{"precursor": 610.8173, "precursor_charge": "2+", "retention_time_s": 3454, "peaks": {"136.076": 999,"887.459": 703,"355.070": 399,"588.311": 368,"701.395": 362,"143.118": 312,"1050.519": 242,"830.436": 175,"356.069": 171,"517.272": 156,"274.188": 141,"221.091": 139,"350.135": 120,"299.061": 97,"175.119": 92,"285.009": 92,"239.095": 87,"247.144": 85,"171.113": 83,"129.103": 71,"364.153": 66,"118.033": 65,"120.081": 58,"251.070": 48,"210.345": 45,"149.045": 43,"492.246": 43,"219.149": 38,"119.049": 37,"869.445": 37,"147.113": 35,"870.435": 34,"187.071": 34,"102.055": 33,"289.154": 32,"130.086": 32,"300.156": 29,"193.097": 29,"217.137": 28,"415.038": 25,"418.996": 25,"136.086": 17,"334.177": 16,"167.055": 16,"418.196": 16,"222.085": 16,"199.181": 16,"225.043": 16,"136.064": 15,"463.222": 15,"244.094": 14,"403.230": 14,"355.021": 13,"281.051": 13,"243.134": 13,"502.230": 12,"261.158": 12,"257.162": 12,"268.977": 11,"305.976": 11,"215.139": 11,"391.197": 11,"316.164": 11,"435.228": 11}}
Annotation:
- 102.06: Imm-E
- 136.08: Imm-Y
- 143.12: a2
- 171.11: b2
- 175.12: y1
- 187.07: internal GE
- 193.10: internal YG-CO
- 215.14: internal EL-CO
- 221.09: internal YG
- 243.13: internal EL
- 244.09: internal NE
- 257.16: y2-NH3
- 274.19: y2
- 300.16: internal GEL
- 316.16: b3-H2O
- 334.18: b3
- 350.14: internal YGE
- 391.20: b4
- 403.23: y3
- 435.23: y8-H2O++
- 463.22: internal LYGE
- 502.23: b5-H2O
- 517.27: y4
- 588.31: y5
- 701.40: y6
- 830.44: y7
- 869.45: y8-H2O
- 870.44: y8-NH3
- 887.46: y8
- 1050.52: y9
Peptide: GLYGELANEVR [99%]
Modified residues: none
Calculated monoisotopic mass: 1219.6197 Da
Matched intensity: 70%
Bonds covered: 9 of 10
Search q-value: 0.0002
Order not fixed by the main ion series: G1-L2

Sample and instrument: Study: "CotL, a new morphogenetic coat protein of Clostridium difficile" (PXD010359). The sample was prepared from Clostridioides difficile 630. Digestion protease: trypsin. Mass spectrometer: Q Exactive HF. Fragmentation method: HCD.